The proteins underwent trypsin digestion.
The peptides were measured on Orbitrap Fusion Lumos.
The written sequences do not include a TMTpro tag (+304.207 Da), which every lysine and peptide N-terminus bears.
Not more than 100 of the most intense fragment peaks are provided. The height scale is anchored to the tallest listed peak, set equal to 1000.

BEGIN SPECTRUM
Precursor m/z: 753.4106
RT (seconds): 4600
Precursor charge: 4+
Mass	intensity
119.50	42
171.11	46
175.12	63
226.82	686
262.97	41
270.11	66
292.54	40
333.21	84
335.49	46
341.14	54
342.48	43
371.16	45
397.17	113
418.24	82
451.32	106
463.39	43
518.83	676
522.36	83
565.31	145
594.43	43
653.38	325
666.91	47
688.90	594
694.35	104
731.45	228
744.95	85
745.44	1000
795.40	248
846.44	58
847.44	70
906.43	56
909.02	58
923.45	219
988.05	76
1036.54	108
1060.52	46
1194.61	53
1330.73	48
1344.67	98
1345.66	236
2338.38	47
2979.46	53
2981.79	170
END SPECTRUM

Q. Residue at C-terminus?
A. R (arginine).

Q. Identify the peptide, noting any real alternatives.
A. GELKPGDALPTESALQTEFGVSR (confident)

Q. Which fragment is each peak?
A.
* 175.12 = y1
* 270.11 = PGD internal
* 341.14 = PGDA internal
* 418.24 = y4
* 518.83 = b4++
* 565.31 = y5
* 653.38 = b7++
* 688.90 = b8++
* 694.35 = y6
* 745.44 = b9++
* 795.40 = y7
* 906.43 = y8-NH3
* 909.02 = b12++
* 923.45 = y8
* 988.05 = b14++
* 1036.54 = y9
* 1194.61 = y11

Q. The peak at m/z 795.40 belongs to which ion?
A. m/z 795.40 is assigned as y7, that is, the last 7 residues (TEFGVSR), charge 1+.

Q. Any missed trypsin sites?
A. No missed cleavages.